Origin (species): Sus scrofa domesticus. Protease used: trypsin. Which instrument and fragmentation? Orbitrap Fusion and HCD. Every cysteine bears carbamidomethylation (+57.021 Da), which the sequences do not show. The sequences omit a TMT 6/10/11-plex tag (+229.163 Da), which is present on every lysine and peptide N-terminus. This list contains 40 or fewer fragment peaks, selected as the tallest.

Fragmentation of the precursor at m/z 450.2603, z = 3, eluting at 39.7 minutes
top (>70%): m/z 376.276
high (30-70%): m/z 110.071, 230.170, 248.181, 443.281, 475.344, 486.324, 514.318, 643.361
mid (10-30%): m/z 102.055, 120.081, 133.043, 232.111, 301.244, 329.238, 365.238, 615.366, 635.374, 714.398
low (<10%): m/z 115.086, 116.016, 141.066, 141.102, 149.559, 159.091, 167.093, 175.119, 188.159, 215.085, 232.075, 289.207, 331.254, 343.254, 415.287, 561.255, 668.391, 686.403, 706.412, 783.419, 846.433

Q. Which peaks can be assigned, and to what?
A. {"376.28": "y1", "643.36": "b4", "443.28": "b2", "230.17": "tag ion", "514.32": "b3", "475.34": "y2", "486.32": "a3", "329.24": "b1", "615.37": "a4", "133.04": "Imm-C(cam)", "635.37": "y3", "714.40": "b5", "301.24": "a1", "102.06": "Imm-E", "706.41": "y4", "415.29": "a2", "686.40": "a5", "232.08": "internal AC"}

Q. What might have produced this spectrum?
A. VNAEACVK
How sure: confident, 99%

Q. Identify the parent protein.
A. Titin (A0A480SN35), residues 23078 to 23085 (not unique: other genes encoding it, 18).

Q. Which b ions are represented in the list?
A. b1, b2, b3, b4 and b5.